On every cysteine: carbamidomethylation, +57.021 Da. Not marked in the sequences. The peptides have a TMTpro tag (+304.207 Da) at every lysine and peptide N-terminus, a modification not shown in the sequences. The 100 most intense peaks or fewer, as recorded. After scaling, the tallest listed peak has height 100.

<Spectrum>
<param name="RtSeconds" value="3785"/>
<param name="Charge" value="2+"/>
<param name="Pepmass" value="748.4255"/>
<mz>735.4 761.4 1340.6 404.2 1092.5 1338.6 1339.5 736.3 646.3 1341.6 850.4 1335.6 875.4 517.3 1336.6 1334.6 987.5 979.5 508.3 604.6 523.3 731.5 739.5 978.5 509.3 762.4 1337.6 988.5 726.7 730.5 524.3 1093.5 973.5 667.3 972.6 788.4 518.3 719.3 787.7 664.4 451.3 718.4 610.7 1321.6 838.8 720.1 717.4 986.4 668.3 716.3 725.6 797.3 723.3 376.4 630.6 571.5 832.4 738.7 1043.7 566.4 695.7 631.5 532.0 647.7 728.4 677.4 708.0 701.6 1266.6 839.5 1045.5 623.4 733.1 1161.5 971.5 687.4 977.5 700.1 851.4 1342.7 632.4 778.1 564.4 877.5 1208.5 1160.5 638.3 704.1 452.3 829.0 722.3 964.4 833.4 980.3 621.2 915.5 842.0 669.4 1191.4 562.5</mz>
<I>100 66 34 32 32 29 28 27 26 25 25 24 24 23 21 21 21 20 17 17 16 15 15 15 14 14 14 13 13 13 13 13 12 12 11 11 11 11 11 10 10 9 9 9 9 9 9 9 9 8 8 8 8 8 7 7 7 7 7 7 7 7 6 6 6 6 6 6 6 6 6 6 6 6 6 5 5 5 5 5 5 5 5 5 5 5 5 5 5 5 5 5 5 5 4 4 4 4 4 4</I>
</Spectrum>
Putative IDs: {"VLEDNIGYLR": "99%"}
PTMs: only the fixed ones
Chemical formula: C61[13C]7H111N15[15N]2O20
Calculated mass: 1494.8367 Da
Precursor error: -0.2 ppm
Explained intensity: 40%
Cleavages seen: 9 of 9
Protein: Retinol-binding protein 3 (RBP3, P10745)
Protein's organism: Homo sapiens
Precursor neutral mass: 1494.836 Da
Termini: one end was not made by the enzyme
Residues the ladder does not order: none
Assignments:
| m/z | ion |
|---|---|
| 376.4 | a1 |
| 404.2 | b1 |
| 451.3 | y3 |
| 508.3 | y4 |
| 517.3 | b2 |
| 518.3 | b2 isotope |
| 646.3 | b3 |
| 735.4 | y6 |
| 736.3 | y6 isotope |
| 739.5 | parent-H2O²⁺ |
| 761.4 | b4 |
| 762.4 | b4 isotope |
| 832.4 | y7-H2O |
| 850.4 | y7 |
| 851.4 | y7 isotope |
| 875.4 | b5 |
| 971.5 | b6-NH3 |
| 979.5 | y8 |
| 980.3 | y8 isotope |
| 1045.5 | b7 |
| 1092.5 | y9 |
| 1093.5 | y9 isotope |
| 1208.5 | b8 |
| 1321.6 | b9 |

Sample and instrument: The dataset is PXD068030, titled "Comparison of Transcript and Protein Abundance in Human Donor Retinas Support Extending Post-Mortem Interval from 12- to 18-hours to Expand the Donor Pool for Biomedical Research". The sample under study is from Homo sapiens. Sample details: material: retina (macular punch inferior to fovea); mixed in multiplex: post-mortem interval 12 h and 18 h, 7 donors; fraction: high pH fraction 22% acetonitrile. Proteins were proteolysed with trypsin. Acquired on Orbitrap Eclipse with CID. Fragments were measured at unit resolution, so match them within 0.5 m/z.